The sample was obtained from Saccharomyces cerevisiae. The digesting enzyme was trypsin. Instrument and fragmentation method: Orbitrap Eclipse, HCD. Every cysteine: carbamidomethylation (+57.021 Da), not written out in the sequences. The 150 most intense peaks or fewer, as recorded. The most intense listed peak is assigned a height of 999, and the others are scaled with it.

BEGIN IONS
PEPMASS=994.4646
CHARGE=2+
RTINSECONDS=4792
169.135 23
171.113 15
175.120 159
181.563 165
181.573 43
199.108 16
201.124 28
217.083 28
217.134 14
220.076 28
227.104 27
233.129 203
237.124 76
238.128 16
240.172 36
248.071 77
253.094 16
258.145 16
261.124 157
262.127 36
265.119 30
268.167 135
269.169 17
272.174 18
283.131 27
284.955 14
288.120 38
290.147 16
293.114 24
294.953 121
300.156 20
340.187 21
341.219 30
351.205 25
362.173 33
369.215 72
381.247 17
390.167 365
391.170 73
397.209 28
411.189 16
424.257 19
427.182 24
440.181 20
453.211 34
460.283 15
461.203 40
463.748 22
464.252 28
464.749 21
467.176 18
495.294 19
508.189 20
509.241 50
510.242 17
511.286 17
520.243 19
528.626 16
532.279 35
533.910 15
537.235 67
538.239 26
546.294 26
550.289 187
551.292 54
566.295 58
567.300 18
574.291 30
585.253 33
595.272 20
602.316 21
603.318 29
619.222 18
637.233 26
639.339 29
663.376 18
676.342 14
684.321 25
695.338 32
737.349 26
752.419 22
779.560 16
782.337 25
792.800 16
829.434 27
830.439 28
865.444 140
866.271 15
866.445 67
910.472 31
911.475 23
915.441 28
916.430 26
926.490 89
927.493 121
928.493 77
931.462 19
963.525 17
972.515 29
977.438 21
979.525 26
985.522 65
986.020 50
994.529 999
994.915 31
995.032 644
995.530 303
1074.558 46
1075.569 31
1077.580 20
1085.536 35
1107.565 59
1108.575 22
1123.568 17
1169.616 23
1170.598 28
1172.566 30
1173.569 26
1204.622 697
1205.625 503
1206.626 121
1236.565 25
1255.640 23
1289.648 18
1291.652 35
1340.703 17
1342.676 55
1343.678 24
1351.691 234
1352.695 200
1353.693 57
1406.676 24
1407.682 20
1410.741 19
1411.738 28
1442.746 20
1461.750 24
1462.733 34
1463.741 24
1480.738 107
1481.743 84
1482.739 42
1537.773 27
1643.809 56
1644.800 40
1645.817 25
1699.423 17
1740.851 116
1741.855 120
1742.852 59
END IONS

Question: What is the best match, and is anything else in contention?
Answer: {"SCPYEFPIEGIEIYDR": 0.99}

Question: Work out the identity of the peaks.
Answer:
y10	1204.622
y10 iso1	1205.625
int PYE	390.167
y11	1351.691
y11 iso1	1352.695
y1	175.120
y7	865.444
y10 iso2	1206.626
y14 iso1	1741.855
y14	1740.851
y12	1480.738
y12 iso1	1481.743
b2	248.071
int PYE iso1	391.170
y7 iso1	866.445
int PYEF	537.235
y14 iso2	1742.852
y9	1107.565
y4	566.295
y11 iso2	1353.693
y13	1643.809
y12 iso2	1482.739
y13 iso1	1644.800
y3	453.211
y12-H2O	1462.733
y5	695.338
int PIEGIE	639.339
a2	220.076
int PIEG	397.209
b5	637.233
int PYEF iso1	538.239
y13 iso2	1645.817
y12-H2O iso1	1463.741
y9 iso1	1108.575
int PIE	340.187
b4	508.189
int IEG	300.156
int YEF	440.181
y4 iso1	567.300
b5-H2O	619.222
y2	290.147

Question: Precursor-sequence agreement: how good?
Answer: Taking 994.4589 as the calculated m/z, the error equals +5.7 ppm.

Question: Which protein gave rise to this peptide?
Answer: DNA-directed RNA polymerase III subunit RPC10 (RPC11, Q04307), residues 28 to 43.